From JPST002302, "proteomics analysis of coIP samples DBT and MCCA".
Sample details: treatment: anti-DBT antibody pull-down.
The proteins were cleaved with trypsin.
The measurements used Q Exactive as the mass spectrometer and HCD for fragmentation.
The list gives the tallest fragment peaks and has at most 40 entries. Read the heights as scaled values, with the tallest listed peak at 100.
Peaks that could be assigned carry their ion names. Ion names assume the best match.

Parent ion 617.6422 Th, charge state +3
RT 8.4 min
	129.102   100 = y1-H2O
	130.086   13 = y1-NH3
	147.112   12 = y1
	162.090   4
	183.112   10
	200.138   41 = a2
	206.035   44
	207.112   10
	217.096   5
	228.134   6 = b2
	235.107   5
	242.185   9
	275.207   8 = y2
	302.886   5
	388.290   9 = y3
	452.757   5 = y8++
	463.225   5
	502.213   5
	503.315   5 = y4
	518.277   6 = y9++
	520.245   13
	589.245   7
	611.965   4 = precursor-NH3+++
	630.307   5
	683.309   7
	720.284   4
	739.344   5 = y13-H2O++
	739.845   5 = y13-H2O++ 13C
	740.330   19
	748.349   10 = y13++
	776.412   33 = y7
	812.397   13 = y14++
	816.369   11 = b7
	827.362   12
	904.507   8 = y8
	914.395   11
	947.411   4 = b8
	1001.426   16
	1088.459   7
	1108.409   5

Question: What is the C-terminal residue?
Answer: K, that is, lysine.

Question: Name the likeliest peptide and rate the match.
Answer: NLKSEEDMKGSEDLKK, probability 0.99
Probably mixed in: FSSSSGYGGGSSR, 2+, precursor 618.27. Ions: b2 235.107, y5 463.225, y6 520.245, y7 683.309, y8 740.330, y9 827.362, y10 914.395, y11 1001.426, y12 1088.459